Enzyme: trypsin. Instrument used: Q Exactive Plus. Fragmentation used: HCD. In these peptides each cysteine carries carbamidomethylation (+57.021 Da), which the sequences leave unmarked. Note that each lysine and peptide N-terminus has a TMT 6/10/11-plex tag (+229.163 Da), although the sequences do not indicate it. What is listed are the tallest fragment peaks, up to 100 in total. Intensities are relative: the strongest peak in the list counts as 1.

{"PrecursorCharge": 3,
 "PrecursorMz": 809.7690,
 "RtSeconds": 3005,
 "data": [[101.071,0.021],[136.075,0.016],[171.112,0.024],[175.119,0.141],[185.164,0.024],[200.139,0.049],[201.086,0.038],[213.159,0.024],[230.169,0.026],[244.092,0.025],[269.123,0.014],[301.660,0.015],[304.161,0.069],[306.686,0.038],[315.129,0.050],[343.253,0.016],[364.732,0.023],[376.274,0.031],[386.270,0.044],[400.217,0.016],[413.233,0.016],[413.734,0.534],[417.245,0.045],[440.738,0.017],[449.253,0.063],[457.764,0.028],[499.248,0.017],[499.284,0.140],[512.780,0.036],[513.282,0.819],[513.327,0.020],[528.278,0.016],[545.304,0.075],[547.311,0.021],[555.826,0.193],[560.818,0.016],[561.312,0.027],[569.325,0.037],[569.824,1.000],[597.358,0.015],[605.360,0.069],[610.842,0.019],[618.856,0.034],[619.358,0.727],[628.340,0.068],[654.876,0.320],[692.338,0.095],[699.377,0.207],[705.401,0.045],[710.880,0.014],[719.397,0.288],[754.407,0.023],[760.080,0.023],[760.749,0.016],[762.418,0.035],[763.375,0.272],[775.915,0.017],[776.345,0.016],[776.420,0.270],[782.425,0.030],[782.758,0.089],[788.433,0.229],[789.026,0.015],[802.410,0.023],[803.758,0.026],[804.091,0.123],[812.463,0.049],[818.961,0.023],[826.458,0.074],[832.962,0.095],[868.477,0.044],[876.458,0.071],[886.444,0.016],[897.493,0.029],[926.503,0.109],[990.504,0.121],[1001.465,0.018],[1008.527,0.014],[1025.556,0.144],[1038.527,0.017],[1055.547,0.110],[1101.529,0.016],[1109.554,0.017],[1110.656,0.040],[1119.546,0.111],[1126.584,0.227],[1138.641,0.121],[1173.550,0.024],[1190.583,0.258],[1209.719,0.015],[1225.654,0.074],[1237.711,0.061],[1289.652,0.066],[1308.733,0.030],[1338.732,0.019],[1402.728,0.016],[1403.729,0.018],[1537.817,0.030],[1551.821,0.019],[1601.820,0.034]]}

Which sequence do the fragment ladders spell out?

From precursor m/z 809.7690 and charge 3+, the neutral mass comes to 2426.285 Da.

For the y series, read from the C-terminus and start from water plus a proton (19.018):
y1 175.119: +156.101 = R
y2 304.161: +129.042 = E
y3 417.245: +113.084 = L/I
y4 545.304: +128.059 = Q
y5 692.338: +147.034 = M(+15.99)
y6 763.375: +71.037 = A
y7 876.458: +113.083 = L/I
y8 990.504: +114.046 = N
y9 1119.546: +129.042 = E
y10 1190.583: +71.037 = A
y11 1289.652: +99.069 = V
y12 1402.728: +113.076 = L/I
y14 1601.820: +199.092 = perhaps A + Q (order unknown)
Remainder from the last y ion to MH+: 825.47 = residues not identified by this step

The b ions, taken from the N-terminus, build up from a proton (1.007):
b1 386.270: +385.263 = R with the terminal +229.16
b(n) 826.458: +440.188 = residues not identified by this step
b(n) 897.493: +71.035 = A
b(n) 1025.556: +128.063 = Q
b(n) 1138.641: +113.085 = L/I
b(n) 1237.711: +99.070 = V
b(n) 1308.733: +71.022 = A
b(n) 1551.821: +243.088 = perhaps D + Q, or E + N, or G + W (order unknown)

These singly charged ions give only part of the sequence: R<440.188>AQLVAENLAM(+15.99)QLER. Any L could be I.

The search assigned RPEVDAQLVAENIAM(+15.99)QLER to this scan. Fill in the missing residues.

PEVD weighs 440.191, for the gap of 440.188.
Calculated mass 2426.279 Da; observed 2426.285 Da.

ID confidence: 0.99
Explained peaks: 569.82 -> b8^2 | 513.28 -> b7^2 | 619.36 -> b9^2 | 413.73 -> b5^2 | 654.88 -> b10^2 | 719.40 -> b11^2 | 763.38 -> y6 | 776.42 -> b12^2 | 1190.58 -> y10 | 788.43 -> precursor-CH4SO^3 | 1126.58 -> y10-CH4SO | 699.38 -> y6-CH4SO | 1025.56 -> b7 | 175.12 -> y1 | 804.09 -> precursor-NH3^3 | 990.50 -> y8 | 1138.64 -> b8 | 1119.55 -> y9 | 1055.55 -> y9-CH4SO | 926.50 -> y8-CH4SO | 692.34 -> y5 | 832.96 -> b13^2 | 545.30 -> y4 | 826.46 -> b5 | 1225.65 -> y11-CH4SO | 876.46 -> y7 | 304.16 -> y2 | 628.34 -> y5-CH4SO | 1289.65 -> y11 | 449.25 -> b6^2 | 1237.71 -> b9 | 315.13 -> internal DAQ | 812.46 -> y7-CH4SO | 417.25 -> y3 | 868.48 -> b14^2 | 386.27 -> b1 | 201.09 -> internal AE | 306.69 -> b3^2 | 1601.82 -> y14 | 1308.73 -> b10 | 897.49 -> b6 | 561.31 -> b8-NH3^2 | 230.17 -> tag ion | 803.76 -> precursor-H2O^3 | 244.09 -> internal EN | 1173.55 -> y10-NH3 | 185.16 -> internal LV-CO | 213.16 -> internal LV | 171.11 -> internal VA | 101.07 -> immonium Q | 1338.73 -> y12-CH4SO | 1551.82 -> b12 | 610.84 -> b9-NH3^2 | 1403.73 -> y12 iso1 | 440.74 -> b6-NH3^2 | 1402.73 -> y12 | 1101.53 -> y9-H2O | 528.28 -> y4-NH3 | 400.22 -> y3-NH3 | 560.82 -> b8-H2O^2 | 1209.72 -> a9 | 710.88 -> b11-NH3^2 | 1008.53 -> b7-NH3